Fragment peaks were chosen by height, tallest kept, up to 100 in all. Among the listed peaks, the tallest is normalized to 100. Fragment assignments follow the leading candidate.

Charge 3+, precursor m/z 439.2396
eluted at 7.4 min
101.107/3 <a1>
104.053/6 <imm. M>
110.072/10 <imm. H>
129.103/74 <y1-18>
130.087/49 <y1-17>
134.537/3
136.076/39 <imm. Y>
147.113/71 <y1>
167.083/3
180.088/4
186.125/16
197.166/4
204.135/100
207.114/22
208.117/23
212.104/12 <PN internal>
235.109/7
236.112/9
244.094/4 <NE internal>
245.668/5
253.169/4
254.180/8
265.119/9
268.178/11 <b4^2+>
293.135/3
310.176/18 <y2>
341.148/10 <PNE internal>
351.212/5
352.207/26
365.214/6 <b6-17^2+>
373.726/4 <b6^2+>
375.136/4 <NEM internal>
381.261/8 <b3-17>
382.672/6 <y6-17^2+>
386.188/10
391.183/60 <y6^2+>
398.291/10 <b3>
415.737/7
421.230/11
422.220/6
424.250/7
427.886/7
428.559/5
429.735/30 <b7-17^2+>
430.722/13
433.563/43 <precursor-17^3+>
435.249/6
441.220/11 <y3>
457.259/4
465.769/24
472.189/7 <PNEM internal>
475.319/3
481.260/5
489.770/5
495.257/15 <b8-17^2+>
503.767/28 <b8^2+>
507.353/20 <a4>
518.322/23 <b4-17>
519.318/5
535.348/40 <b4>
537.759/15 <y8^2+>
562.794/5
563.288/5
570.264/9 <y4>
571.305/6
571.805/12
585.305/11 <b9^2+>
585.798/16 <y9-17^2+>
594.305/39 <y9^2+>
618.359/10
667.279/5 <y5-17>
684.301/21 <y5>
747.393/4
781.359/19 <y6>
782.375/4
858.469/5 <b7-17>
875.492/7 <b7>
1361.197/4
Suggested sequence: KIRHPNEMYK, 99%
Modified residues: none; Elemental formula: C58H94N18O15S; Monoisotopic mass: 1314.6867 Da; Precursor mass error: +7.8 ppm; Share of listed intensity explained: 65%; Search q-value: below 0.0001; Observed mass: 1314.697 Da

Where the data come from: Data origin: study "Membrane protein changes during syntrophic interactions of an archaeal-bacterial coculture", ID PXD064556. Species listed for the study: Nitratidesulfovibrio vulgaris str. Hildenborough and Methanococcus maripaludis S2. The peptides come from proteins digested with trypsin. Spectra were acquired by HCD fragmentation; the instrument was Orbitrap Exploris 480.